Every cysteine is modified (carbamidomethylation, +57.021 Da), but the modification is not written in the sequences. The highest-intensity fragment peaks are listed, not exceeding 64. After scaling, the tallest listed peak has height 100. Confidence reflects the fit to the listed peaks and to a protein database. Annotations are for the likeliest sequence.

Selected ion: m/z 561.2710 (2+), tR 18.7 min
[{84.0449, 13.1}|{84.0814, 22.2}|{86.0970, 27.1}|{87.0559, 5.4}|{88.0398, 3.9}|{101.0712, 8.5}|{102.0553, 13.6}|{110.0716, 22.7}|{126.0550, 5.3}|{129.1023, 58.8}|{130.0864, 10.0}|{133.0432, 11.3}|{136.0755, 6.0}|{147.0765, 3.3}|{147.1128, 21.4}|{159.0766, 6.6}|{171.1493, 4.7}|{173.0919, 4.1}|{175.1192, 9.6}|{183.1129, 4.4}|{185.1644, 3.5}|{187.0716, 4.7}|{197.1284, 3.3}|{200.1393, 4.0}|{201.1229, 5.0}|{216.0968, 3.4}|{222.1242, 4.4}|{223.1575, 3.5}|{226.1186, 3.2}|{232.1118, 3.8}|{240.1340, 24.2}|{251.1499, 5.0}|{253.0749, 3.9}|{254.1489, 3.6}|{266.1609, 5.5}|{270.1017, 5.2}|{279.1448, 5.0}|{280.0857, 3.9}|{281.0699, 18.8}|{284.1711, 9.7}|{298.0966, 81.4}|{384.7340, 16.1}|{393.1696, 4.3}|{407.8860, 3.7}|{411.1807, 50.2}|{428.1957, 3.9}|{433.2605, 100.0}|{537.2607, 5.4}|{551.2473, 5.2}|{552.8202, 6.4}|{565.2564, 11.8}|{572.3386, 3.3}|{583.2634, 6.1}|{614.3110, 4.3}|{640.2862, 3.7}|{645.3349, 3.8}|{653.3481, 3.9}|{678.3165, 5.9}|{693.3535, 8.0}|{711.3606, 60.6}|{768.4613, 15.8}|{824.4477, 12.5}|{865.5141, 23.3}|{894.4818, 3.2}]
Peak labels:
ion	m/z
imm(K-NH3)	84.0814
imm(L/I)	86.0970
imm(H)	110.0716
y1-H2O	129.1023
y1-NH3	130.0864
a1	133.0432
y1	147.1128
int(HI-CO)	223.1575
int(HI)	251.1499
y2-H2O	266.1609
a2	270.1017
y4 2+	279.1448
b2-H2O	280.0857
y2	284.1711
b2	298.0966
b3-H2O	393.1696
b3	411.1807
int(IPGC)	428.1957
a5	537.2607
b5	565.2564
y5	614.3110
y6	711.3606
y7	824.4477
Plausible peptides:
* CHIPGCLHK 0.99
Molecular formula: C47H76N16O12S2 | Calculated mass: 1120.5270 Da | Precursor mass error: +0.4 ppm | Matched intensity: 54% | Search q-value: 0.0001

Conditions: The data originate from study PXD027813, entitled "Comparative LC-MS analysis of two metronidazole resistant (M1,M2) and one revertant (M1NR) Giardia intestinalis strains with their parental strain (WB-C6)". Sample species: Giardia lamblia ATCC 50803. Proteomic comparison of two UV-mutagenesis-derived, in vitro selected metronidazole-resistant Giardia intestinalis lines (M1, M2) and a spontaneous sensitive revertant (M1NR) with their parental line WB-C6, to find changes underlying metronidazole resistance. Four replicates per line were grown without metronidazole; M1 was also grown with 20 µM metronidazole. Sample conditions: material: trophozoite cells; medium: TYI-S-33; strain: WB-C6; genotype: parental, metronidazole sensitive. The digesting enzyme was trypsin. Peptides were fragmented with HCD and the spectra were recorded on Q Exactive Plus.